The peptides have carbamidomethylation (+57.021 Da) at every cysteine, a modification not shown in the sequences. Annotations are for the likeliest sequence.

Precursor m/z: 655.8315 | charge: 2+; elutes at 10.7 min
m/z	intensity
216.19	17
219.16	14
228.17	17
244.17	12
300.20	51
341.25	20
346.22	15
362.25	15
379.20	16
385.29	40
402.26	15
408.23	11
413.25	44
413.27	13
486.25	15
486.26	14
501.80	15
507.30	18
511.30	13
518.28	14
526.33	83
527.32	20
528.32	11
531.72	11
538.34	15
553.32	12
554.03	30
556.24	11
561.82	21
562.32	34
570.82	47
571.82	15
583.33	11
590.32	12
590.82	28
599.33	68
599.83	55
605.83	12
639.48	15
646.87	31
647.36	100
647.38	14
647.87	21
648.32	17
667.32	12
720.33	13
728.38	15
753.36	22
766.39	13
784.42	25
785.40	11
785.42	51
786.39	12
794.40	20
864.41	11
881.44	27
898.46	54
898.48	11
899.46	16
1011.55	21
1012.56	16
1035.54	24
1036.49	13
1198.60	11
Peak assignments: 526.33 y4 | 784.42 y6 +EE | 898.46 y7 +N | 1011.55 y8 +L | 570.82 y9^2 +E | 599.33 y10^2 +G | 300.20 b3 +IGE | 785.42 b7 | 1035.54 b9 +IH | 766.39 y6-H2O | 385.29 a4 | 413.25 y3 or b4 | 881.44 b8-NH3 or y7-NH3 | 646.87 p-H2O^2 | 786.39 b7+i | 1012.56 y8+i | 1036.49 b9+i
First choice: IGELNEEIHEK
Estimated probability: 99%
Elemental formula: C56H91N15O21 | Theoretical neutral mass: 1309.6514 Da | Explained intensity: 42% | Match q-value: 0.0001 | Species: Saccharomyces cerevisiae | Neutral mass: 1309.648 Da

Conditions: Source organism: Saccharomyces cerevisiae. The protein sample was treated with trypsin for digestion. MS2 resolution: low (0.5 m/z tolerance).